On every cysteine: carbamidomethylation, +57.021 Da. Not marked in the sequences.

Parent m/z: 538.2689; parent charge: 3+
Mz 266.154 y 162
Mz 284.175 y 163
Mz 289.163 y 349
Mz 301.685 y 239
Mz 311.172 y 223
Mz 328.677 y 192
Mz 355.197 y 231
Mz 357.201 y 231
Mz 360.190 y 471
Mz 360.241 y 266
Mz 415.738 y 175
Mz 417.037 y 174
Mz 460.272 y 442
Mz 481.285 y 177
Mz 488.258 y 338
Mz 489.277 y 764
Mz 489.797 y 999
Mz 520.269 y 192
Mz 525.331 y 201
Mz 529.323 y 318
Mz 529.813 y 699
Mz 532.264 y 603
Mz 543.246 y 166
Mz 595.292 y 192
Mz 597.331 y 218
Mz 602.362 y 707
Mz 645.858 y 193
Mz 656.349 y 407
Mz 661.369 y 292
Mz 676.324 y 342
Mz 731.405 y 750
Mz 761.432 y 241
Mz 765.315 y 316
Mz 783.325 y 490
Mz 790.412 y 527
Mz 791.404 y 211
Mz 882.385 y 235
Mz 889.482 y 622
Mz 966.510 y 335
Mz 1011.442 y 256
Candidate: EASHGATEVEIEGKR
Match confidence: 90%
Modified residues: none
Theoretical neutral mass: 1611.7853 Da
Precursor error: -0.2 ppm
From protein: Aminotransferase, class II (MXAN_3748, Q1D5Z3)
Residues whose order the peaks leave open: E1-E8, G13-R15
Interpreted peaks: 301.69 y5(2+); 357.20 y6-18(2+); 360.24 y3; 415.74 y7(2+); 489.28 y4; 532.26 parent-18(3+); 602.36 y5; 731.41 y6; 765.32 b8-18; 783.33 b8; 882.39 b9; 1011.44 b10

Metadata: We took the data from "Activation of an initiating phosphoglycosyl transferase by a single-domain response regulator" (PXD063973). Sample source (organism): Myxococcus xanthus DK 1622. The protein sample was treated with trypsin for digestion. Acquisition details: instrument Orbitrap Exploris 480, fragmentation HCD.